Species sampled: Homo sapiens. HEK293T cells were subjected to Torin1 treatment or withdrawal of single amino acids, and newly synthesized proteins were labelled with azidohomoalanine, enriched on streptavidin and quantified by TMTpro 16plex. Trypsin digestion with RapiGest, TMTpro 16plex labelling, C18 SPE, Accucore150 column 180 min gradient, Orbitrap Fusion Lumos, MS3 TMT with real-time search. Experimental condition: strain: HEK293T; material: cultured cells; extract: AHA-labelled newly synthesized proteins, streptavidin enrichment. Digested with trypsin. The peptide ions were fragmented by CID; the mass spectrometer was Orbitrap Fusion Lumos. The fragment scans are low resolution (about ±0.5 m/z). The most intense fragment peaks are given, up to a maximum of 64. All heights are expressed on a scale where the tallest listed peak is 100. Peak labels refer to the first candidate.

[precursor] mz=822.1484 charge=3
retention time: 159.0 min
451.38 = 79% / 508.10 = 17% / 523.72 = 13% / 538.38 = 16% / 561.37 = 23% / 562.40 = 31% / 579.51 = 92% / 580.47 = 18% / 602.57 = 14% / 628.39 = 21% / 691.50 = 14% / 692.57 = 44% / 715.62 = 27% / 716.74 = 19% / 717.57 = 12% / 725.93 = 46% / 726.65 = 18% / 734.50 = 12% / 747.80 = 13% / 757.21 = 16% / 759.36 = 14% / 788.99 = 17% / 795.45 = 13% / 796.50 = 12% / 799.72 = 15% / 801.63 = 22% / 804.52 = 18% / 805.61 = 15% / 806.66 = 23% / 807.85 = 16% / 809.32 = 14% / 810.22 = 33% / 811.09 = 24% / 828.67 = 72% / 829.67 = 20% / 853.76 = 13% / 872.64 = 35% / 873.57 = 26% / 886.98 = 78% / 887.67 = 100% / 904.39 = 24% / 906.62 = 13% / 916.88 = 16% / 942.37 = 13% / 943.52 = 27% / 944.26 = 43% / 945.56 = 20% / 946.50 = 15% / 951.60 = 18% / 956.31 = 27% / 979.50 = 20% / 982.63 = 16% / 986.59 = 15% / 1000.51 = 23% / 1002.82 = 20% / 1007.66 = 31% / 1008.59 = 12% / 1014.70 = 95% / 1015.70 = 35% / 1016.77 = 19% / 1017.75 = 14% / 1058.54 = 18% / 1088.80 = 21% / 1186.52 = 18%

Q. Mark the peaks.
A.
  451.38 y1+
  562.40 y2-NH3+
  579.51 y2+
  580.47 y2+ M+1
  602.57 b3+
  692.57 y3+
  715.62 b4+
  725.93 y9++
  828.67 b5+
  829.67 b5+ M+1
  886.98 b12++
  943.52 b13++
  951.60 y5+
  1007.66 b14++
  1014.70 b6+
  1015.70 b6+ M+1

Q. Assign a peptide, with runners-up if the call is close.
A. (+304.21)-LIALIWPSEWQMIQK(+304.21) 0.99

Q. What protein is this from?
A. Ubiquitin carboxyl-terminal hydrolase 48 (USP48, Q86UV5), residues 795 to 809.